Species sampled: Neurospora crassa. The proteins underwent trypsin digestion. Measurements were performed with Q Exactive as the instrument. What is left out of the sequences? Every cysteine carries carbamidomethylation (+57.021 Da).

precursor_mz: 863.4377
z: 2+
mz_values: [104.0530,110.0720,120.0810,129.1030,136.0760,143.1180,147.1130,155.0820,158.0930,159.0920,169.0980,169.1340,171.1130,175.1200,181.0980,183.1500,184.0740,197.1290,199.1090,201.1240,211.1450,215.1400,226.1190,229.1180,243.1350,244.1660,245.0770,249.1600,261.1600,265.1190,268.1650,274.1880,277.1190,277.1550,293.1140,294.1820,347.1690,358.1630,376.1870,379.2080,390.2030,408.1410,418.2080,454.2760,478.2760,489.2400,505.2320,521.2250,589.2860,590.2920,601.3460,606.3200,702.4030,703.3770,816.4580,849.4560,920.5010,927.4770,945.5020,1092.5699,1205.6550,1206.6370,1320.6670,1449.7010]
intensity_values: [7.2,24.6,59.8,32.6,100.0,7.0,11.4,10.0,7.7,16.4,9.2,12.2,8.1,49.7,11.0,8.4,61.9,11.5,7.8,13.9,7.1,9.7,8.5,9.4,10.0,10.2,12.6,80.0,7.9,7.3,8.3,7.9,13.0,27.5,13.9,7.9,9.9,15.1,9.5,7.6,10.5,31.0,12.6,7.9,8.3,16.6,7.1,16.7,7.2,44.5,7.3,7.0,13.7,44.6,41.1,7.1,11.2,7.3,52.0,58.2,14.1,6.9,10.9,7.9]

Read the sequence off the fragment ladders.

Charge 2+ and m/z 863.4377 put the neutral mass of the precursor at 1724.861 Da.

From a start of water plus a proton (19.018), the y ions read from the C-terminal end:
y1 175.1200: +156.1022 = R
y3 347.1690: +172.0490 = a gap that may be D + G (this step gives no order)
y4 418.2080: +71.0390 = A
y5 489.2400: +71.0320 = A
y6 590.2920: +101.0520 = T
y7 703.3770: +113.0850 = L/I
y8 816.4580: +113.0810 = L/I
y9 945.5020: +129.0440 = E
y10 1092.5699: +147.0679 = F
y11 1205.6550: +113.0851 = L/I
y12 1320.6670: +115.0120 = D
y13 1449.7010: +129.0340 = E
Step from the final y ion to the whole peptide (MH+): 276.17 = a gap that may be L/I + Y (this step gives no order)

b series, N-terminal end first, starting from the mass of a proton (1.007):
b2 277.1550: +276.1477 = a gap that may be L/I + Y (this step gives no order)
b4 521.2250: +244.0700 = a gap that may be D + E, or M(+15.99) + P (this step gives no order)

The steps fix {276.1477}EDLFELLTAA{172.0490}R, where a mass stands for residues that they leave open. Each L may be isoleucine.

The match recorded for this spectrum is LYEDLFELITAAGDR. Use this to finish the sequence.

LY weighs 276.147, for the gap of 276.1477.
GD weighs 172.048, for the gap of 172.0490.
The whole peptide comes to 1724.862 Da, against 1724.861 measured.

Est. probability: 0.99
Peak labels: 120.08 -> imm F | 136.08 -> imm Y | 158.09 -> y1-NH3 | 175.12 -> y1 | 197.13 -> internal IT-H2O | 201.12 -> internal DL-CO | 215.14 -> internal IT | 229.12 -> internal DL | 243.14 -> internal EL | 245.08 -> internal ED | 249.16 -> a2 | 261.16 -> internal LF | 265.12 -> internal YE-CO | 277.12 -> internal FE | 277.16 -> b2 | 293.11 -> internal YE | 347.17 -> y3 | 358.16 -> internal EDL | 376.19 -> internal DLF | 390.20 -> internal LFE | 408.14 -> internal YED | 418.21 -> y4 | 489.24 -> y5 | 505.23 -> internal EDLF | 521.23 -> b4 | 590.29 -> y6 | 703.38 -> y7 | 816.46 -> y8 | 927.48 -> y9-H2O | 945.50 -> y9 | 1092.57 -> y10 | 1205.66 -> y11 | 1320.67 -> y12 | 1449.70 -> y13